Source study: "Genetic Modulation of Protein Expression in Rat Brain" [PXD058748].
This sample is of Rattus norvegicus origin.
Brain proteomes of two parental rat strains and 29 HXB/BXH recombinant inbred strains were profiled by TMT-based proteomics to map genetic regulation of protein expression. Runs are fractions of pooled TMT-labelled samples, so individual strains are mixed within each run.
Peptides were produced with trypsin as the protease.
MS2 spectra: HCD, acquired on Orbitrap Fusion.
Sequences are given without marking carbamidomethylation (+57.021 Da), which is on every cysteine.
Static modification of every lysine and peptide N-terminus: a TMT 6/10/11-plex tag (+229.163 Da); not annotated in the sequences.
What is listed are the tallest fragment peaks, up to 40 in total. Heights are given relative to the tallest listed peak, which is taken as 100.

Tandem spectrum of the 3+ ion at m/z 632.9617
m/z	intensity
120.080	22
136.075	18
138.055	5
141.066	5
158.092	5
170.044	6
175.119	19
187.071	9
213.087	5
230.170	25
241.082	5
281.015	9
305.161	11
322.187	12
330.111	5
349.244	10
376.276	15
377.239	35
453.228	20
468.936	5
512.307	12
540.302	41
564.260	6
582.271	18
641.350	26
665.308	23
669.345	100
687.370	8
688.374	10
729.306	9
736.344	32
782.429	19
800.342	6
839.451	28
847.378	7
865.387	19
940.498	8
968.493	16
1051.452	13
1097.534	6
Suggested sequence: FYELGEEAM[Oxidation]EMFR
Estimated confidence: 0.99
Modified residues: oxidation on M9 | Precursor mass error: -0.2 ppm | Backbone bonds with an ion: 12 of 12 | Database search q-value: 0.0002 | Source protein: Potassium voltage-gated channel subfamily A member 2 (Kcna2, P63142) | Location: 115-127 | Neutral mass: 1895.863 Da | Residues whose order the peaks leave open: none
Peak annotations:
120.080	22	Imm-F
136.075	18	Imm-Y
138.055	5	unknown
141.066	5	unknown
158.092	5	y1-NH3
170.044	6	unknown
175.119	19	y1
187.071	9	internal GE
213.087	5	unknown
230.170	25	tag ion
241.082	5	unknown
281.015	9	unknown
305.161	11	y2-NH3
322.187	12	y2
330.111	5	unknown
349.244	10	a1
376.276	15	unknown
377.239	35	b1
453.228	20	y3
468.936	5	unknown
512.307	12	a2
540.302	41	b2
564.260	6	y4-H2O
582.271	18	y4
641.350	26	a3
665.308	23	y5-CH4SO
669.345	100	b3
687.370	8	unknown
688.374	10	unknown
729.306	9	y5
736.344	32	y6-CH4SO
782.429	19	b4
800.342	6	y6
839.451	28	b5
847.378	7	unknown
865.387	19	y7-CH4SO
940.498	8	a6
968.493	16	b6
1051.452	13	y9-CH4SO
1097.534	6	b7